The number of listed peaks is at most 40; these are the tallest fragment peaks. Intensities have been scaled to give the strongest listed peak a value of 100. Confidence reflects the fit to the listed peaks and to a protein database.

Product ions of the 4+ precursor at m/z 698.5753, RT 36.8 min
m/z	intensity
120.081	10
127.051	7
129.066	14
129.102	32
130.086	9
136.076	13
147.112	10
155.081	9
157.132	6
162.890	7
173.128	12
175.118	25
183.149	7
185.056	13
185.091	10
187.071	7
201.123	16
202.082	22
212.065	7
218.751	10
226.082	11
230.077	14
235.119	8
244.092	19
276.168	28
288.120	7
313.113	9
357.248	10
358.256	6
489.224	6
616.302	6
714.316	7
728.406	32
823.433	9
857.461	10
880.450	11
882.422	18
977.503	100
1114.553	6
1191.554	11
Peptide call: GADNEPNGHTNGANGTVAHPGFTAVETR
P(correct): 0.90
Lower-ranked matches: none
Modifications: none
Chemical formula: C115H175N39O43
Monoisotopic mass: 2790.2706 Da
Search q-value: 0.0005
Observed mass: 2790.272 Da
Cleavage: one end was not made by the enzyme
Marked peaks: 120.081 imm. F, 129.066 b2, 155.081 internal PG, 173.128 internal TV-CO, 175.118 y1, 187.071 internal AD, 201.123 internal TV, 202.082 internal DN-CO, 226.082 b3-H2O, 230.077 internal DN, 235.119 internal HP, 244.092 b3, 276.168 y2, 823.433 y7, 880.450 y8, 977.503 y9, 1114.553 y10

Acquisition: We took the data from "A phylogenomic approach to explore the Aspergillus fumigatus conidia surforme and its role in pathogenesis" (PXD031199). Experimental condition: material: conidial surface peptides (trypsin shaving); medium: potato dextrose agar. Proteolysis: trypsin. The instrument used was Q Exactive HF.